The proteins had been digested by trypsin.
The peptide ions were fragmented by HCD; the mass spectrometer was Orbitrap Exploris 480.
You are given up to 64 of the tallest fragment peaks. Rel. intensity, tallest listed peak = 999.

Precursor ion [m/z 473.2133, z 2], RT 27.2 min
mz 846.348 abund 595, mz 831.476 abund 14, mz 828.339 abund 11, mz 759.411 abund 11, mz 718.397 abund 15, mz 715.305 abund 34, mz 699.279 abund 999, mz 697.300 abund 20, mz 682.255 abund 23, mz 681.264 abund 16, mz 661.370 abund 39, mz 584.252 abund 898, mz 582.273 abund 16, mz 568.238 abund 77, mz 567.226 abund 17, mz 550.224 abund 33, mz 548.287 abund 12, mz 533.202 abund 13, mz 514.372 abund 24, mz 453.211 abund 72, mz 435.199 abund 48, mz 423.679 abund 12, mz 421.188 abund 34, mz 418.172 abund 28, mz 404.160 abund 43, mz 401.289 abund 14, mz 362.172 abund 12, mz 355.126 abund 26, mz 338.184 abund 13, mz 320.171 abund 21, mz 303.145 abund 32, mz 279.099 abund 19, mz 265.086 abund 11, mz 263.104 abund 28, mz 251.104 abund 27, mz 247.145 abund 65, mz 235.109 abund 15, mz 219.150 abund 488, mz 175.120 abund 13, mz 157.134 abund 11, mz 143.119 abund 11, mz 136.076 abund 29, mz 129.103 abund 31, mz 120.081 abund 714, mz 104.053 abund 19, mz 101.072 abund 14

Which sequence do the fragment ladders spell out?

The neutral mass is 944.412 Da for the 2+ precursor at m/z 473.2133.

Stepping through the y ions from the C-terminus, beginning from water plus a proton (19.018):
y2 265.086: +246.068 = tentatively D + M, order unknown
y3 421.188: +156.102 = R
y4 584.252: +163.064 = Y
y5 699.279: +115.027 = D
y6 846.348: +147.069 = F
The last y ion falls 99.07 short of MH+, which corresponds to V

Starting from a proton (1.007), the b series reads from the N-terminus:
b2 247.145: +246.138 = tentatively F + V, order unknown
b3 362.172: +115.027 = D

Putting the steps together: VFDYR<246.068>. This is not a full sequence.

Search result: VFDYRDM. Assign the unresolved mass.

The gap of 246.068 is DM, calculated 246.067.
Peptide mass: 944.406 Da (calculated).

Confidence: very high, 99%
Peaks accounted for:
immonium M 104.053
immonium F 120.081
immonium Y 136.076
a_2 219.150
internal FD-CO 235.109
b_2 247.145
internal DY-CO 251.104
internal FD 263.104
y_2 265.086
internal DY 279.099
internal YR 320.171
b_3 362.172
y_3-NH3 404.160
y_3 421.188
y_6(2+) 423.679
internal DYR 435.199
internal DYRD 550.224
y_4-NH3 567.226
internal FDYR 582.273
y_4 584.252
y_5-H2O 681.264
y_5-NH3 682.255
y_5 699.279
y_6-H2O 828.339
y_6 846.348